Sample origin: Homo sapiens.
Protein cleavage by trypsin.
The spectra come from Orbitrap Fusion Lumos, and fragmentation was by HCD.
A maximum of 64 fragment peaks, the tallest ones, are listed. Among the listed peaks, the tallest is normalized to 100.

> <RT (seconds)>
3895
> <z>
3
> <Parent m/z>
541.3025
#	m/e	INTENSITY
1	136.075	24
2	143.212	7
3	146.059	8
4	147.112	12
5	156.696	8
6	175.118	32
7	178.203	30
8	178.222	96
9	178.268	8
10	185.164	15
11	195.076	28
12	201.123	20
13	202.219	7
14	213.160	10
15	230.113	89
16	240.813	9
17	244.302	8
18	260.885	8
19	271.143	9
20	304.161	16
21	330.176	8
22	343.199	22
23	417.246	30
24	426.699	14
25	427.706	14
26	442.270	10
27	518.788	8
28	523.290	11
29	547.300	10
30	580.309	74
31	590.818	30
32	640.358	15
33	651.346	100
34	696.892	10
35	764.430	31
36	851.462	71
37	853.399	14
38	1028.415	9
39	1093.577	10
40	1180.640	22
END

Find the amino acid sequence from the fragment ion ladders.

Precursor m/z = 541.3025, charge = 3+, neutral mass = 1620.886 Da.

In the y series, reading runs from the C-terminus and begins at water plus a proton (19.018):
y1 175.118: +156.100 = R
y2 304.161: +129.043 = E
y3 417.246: +113.085 = L/I
y4 580.309: +163.063 = Y
y5 651.346: +71.037 = A
y6 764.430: +113.084 = L/I
y7 851.462: +87.032 = S
y? 1180.640: +329.178 = a gap, left open
Step from the last y ion to MH+: 441.25 = a gap, left open

b series | from N-terminus | start H+ (1.007):
b2 230.113: +229.106 = a gap (could be Q + T, in either order)
b3 343.199: +113.086 = L/I
b4 442.270: +99.071 = V

Combined: (229.106 Da)LV(329.178 Da)SLAYLER. These steps give only the mass of each gap. L is written for L/I.

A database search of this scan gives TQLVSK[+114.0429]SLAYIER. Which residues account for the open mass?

229.106 = TQ (calculated 229.106)
329.178 = SK[+114.0429] (calculated 329.170)
The peptide's calculated mass is 1620.884 Da.

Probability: 0.99
Labelled peaks:
y1	175.118
y2	304.161
y3	417.246
y4	580.309
y5	651.346
y6	764.430
y7	851.462
y8^2+	547.300
y9	1180.640
y9^2+	590.818
y10^2+	640.358
y11^2+	696.892
b2	230.113
b3	343.199
b4	442.270
int LV-CO	185.164
int SL	201.123
int LV	213.160
int SK[+114.0429]	330.176
Imm-Y	136.075